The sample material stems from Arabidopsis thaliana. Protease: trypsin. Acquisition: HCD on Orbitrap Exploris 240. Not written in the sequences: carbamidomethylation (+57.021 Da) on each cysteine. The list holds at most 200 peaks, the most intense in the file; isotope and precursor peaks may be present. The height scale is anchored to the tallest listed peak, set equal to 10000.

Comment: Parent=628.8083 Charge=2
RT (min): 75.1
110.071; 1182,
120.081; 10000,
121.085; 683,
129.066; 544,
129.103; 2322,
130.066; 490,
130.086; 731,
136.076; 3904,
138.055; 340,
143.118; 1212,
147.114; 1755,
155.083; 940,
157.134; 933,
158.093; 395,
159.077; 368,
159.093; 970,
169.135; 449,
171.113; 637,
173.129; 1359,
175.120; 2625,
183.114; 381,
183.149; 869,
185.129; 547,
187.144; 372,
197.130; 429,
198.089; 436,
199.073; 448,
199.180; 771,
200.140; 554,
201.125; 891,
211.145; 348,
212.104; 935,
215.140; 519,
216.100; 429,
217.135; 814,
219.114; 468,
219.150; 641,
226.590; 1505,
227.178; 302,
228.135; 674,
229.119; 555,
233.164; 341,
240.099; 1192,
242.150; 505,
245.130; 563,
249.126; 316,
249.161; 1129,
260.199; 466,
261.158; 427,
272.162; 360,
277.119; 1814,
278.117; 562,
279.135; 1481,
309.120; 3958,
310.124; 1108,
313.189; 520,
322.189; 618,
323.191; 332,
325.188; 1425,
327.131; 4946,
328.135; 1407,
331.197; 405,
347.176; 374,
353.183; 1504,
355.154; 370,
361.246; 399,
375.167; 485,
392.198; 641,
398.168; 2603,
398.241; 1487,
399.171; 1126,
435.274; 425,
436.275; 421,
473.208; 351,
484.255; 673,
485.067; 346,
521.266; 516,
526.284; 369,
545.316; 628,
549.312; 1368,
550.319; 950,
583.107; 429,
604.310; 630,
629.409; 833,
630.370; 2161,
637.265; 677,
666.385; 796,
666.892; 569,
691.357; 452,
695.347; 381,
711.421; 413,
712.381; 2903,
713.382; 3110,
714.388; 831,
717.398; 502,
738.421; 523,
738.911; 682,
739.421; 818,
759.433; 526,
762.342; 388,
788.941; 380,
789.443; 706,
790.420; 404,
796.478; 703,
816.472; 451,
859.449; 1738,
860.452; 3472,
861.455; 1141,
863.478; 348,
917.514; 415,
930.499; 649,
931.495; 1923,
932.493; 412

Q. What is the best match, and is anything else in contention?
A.
#1 [-17.0265]-QSQAFYNLFR	0.99

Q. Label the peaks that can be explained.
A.
m/z 120.081: Imm-F
m/z 121.085: Imm-F isotope
m/z 136.076: Imm-Y
m/z 158.093: y1-NH3
m/z 175.120: y1
m/z 199.073: b2
m/z 309.120: b3-H2O
m/z 310.124: b3-H2O isotope
m/z 322.189: y2
m/z 327.131: b3
m/z 328.135: b3 isotope
m/z 398.168: b4
m/z 399.171: b4 isotope
m/z 435.274: y3
m/z 521.266: y8-NH3 2+
m/z 549.312: y4
m/z 550.319: y4 isotope
m/z 695.347: y5-NH3
m/z 712.381: y5
m/z 859.449: y6

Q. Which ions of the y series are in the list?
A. y1, y2, y3, y4, y5 and y6.

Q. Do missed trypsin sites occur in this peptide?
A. Missed sites: 0.

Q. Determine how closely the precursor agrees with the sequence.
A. Compared with the calculated m/z (628.8066), the error amounts to +2.8 ppm.